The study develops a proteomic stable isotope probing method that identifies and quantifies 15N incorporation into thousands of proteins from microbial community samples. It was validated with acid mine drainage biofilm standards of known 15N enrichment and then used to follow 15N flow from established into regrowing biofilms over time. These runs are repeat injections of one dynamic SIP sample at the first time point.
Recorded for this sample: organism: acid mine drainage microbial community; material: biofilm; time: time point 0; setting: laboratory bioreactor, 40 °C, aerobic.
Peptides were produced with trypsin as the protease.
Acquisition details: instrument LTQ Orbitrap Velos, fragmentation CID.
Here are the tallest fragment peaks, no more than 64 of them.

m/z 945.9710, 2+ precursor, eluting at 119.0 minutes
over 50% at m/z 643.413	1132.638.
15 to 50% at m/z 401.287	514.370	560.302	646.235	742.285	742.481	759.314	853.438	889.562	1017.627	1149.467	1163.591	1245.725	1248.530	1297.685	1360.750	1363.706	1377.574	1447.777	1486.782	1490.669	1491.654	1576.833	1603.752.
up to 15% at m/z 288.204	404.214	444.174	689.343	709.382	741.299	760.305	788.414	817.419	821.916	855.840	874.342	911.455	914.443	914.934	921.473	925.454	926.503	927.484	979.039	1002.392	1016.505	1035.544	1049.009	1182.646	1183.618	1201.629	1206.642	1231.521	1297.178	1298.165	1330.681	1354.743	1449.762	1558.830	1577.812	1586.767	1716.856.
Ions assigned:
288.204,y2
401.287,y3
514.370,y4
643.413,y5
742.481,y6
889.562,y7
1017.627,y8
1132.638,y9
1245.725,y10
1360.750,y11
1447.777,y12
1576.833,y13
853.438,y14++
444.174,b4
646.235,b6
759.314,b7
874.342,b8
1002.392,b9
1149.467,b10
1248.530,b11
1377.574,b12
1490.669,b13
1603.752,b14
1716.856,b15
1558.830,y13-H2O
741.299,b7-H2O
742.285,b7-NH3
1231.521,b11-NH3
Top candidate: NAEESDIDQFVELILR (secure, 99%)
Mods: none; Chemical formula: C82H131N21O30; Calculated monoisotopic mass: 1889.9371 Da; Mass error: -5.1 ppm; Bonds covered: 14 of 15; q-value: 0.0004; Precursor neutral mass: 1889.927 Da; Stretches of unproven order: N1-A2